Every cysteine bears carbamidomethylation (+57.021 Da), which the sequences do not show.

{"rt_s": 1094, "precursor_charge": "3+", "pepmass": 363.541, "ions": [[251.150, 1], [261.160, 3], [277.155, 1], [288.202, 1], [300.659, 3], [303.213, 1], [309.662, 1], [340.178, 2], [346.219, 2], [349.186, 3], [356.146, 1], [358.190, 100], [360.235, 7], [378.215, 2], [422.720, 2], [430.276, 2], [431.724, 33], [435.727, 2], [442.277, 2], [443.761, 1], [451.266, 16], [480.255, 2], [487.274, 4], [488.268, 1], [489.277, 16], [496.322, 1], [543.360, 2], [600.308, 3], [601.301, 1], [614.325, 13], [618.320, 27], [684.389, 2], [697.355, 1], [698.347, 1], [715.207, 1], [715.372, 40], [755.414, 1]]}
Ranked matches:
1. LLFPEEGKR (0.99)
Elemental formula: C50H81N13O14
Theoretical neutral mass: 1087.6026 Da
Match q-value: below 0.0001
Matched peaks: [(261.160, "int(LF)"), (300.659, "y5-18(2+)"), (303.213, "y2"), (309.662, "y5(2+)"), (349.186, "y6-18(2+)"), (356.146, "int(PEE)"), (358.190, "y6(2+)"), (360.235, "y3"), (422.720, "y7-18(2+)"), (431.724, "y7(2+)"), (488.268, "y8(2+)"), (489.277, "y4"), (600.308, "y5-18"), (618.320, "y5"), (697.355, "y6-18"), (698.347, "y6-17"), (715.372, "y6")]

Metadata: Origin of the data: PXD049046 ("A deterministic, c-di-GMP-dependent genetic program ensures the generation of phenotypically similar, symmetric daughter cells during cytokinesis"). Sampled organism(s): Myxococcus xanthus. Digestion enzyme: trypsin. Fragmentation: HCD; instrument: Orbitrap Exploris 480.